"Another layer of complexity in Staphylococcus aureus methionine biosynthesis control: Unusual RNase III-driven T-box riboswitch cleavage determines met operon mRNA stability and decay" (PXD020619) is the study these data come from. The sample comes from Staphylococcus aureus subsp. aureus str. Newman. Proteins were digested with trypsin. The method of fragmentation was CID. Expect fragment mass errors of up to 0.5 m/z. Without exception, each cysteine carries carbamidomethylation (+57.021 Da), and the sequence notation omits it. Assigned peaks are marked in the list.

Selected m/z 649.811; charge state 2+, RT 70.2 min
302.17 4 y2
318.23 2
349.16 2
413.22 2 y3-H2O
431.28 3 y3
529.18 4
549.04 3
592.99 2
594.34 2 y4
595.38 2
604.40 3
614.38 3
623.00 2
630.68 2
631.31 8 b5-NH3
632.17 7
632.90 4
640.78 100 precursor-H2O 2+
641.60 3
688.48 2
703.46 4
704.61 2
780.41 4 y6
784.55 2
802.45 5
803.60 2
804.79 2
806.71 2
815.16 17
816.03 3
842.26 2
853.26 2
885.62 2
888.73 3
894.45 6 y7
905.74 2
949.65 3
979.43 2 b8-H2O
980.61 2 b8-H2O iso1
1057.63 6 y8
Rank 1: QLYNEGYEFK[Label:13C(6)15N(2)]
Estimated probability: 0.99
Mods: a heavy SILAC label on K10; Elemental formula: C54[13C]6H83N11[15N]2O19; Matched intensity: 60%; Bond coverage: 6 of 9; Protein: Uncharacterized protein (NWMN_0575, A0A0H3K6J3); Organism: Staphylococcus aureus; Neutral mass: 1297.607 Da; Stretches of unproven order: Q1-L2, E5-G6, F9-K10